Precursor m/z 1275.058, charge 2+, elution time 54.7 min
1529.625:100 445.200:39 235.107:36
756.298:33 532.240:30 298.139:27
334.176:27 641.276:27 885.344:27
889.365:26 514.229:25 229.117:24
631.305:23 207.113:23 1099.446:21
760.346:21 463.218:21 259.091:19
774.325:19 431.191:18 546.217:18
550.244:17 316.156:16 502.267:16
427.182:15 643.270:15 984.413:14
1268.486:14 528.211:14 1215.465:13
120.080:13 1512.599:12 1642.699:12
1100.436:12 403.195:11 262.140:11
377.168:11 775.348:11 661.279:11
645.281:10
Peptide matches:
* SFVESVEEIPFADDVEDTYDDK - 0.99
Modifications: none | Formula: C112H161N23O45 | Theoretical neutral mass: 2548.1017 Da | Cleavages seen: 13 of 21 | Observed mass: 2548.101 Da | Residues whose order the peaks leave open: S1-F2, V6-E8, P10-D13, T18-Y19, D21-K22
Fragment ions:
120.080 → imm(F)
207.113 → a_2
229.117 → int. VE
235.107 → b_2
259.091 → int. EE
262.140 → y_2
334.176 → b_3
377.168 → y_3
431.191 → int. PFAD
445.200 → b_4-H2O
463.218 → b_4
532.240 → b_5-H2O
546.217 → int. PFADD
550.244 → b_5
631.305 → b_6-H2O
641.276 → y_5
756.298 → y_6
760.346 → b_7-H2O
885.344 → y_7
984.413 → y_8
1099.446 → y_9
1268.486 → y_11-NH3
1512.599 → y_13-NH3
1529.625 → y_13
1642.699 → y_14

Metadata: Recorded for this sample: run type: standard. Fragmentation mode: HCD. These are synthetic peptides, not a digest.